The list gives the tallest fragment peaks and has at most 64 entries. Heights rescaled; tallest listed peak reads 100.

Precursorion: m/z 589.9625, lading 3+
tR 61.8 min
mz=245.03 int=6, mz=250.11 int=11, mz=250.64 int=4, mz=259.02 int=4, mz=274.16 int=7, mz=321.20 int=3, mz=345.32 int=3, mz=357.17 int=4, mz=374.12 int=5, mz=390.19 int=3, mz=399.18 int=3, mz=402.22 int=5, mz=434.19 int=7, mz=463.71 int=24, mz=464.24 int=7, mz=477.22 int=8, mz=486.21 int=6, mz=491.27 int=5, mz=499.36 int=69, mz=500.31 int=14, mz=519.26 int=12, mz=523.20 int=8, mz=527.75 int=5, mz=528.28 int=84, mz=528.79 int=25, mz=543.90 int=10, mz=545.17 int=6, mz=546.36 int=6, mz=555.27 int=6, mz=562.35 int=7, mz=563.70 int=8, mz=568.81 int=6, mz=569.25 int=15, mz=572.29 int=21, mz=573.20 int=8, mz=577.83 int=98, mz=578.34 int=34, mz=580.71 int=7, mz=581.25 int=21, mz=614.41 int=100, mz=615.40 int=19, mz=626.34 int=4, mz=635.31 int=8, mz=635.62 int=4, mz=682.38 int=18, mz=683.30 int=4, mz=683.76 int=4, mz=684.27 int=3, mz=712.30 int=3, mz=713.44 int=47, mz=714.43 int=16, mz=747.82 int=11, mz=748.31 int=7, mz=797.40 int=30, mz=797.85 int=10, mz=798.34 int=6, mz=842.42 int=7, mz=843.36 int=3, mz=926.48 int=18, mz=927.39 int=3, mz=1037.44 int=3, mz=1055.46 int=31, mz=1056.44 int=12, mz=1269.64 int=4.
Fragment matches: 250.11 (y(5) 2+) | 274.16 (y(2)) | 345.32 (y(3)) | 357.17 (y(7) 2+) | 402.22 (y(4)) | 434.19 (b(1)) | 463.71 (b(5) 2+) | 477.22 (y(9)-H2O 2+) | 486.21 (y(9) 2+) | 499.36 (y(5)) | 500.31 (y(5) M+1) | 519.26 (b(6)-H2O 2+) | 528.28 (b(6) 2+) | 543.90 (y(10) 2+) | 568.81 (b(7)-H2O 2+) | 577.83 (b(7) 2+) | 581.25 (b(2)) | 614.41 (y(6)) | 615.40 (y(6) M+1) | 626.34 (b(8)-H2O 2+) | 635.31 (b(8) 2+) | 682.38 (b(3)) | 683.30 (b(3) M+1) | 683.76 (b(9) 2+) | 712.30 (b(10) 2+) | 713.44 (y(7)) | 714.43 (y(7) M+1) | 747.82 (b(11) 2+) | 797.85 (b(12) 2+) | 842.42 (y(8)) | 843.36 (y(8) M+1) | 926.48 (b(5)) | 927.39 (b(5) M+1) | 1055.46 (b(6)) | 1056.44 (b(6) M+1) | 1269.64 (b(8))
Assignment: (tmtpro)-EFTDEEVDPGAVR
Posterior probability: 99%
Mods: a TMTpro tag on the N-terminus | Theoretical neutral mass: 1766.8647 Da | Precursor mass error: +0.5 ppm | Backbone bonds with an ion: 12 of 12 | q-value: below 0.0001 | Neutral mass: 1766.866 Da | Order not fixed by the main ion series: none

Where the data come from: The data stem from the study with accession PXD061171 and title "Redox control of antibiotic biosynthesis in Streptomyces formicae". Sample origin: Streptomyces formicae. Sample conditions: material: whole-cell biomass; medium: SFM agar; time: 5 days growth. The proteins had been digested by trypsin. Measured on Orbitrap Eclipse (CID). Fragment masses are of low resolution, good to about 0.5 m/z.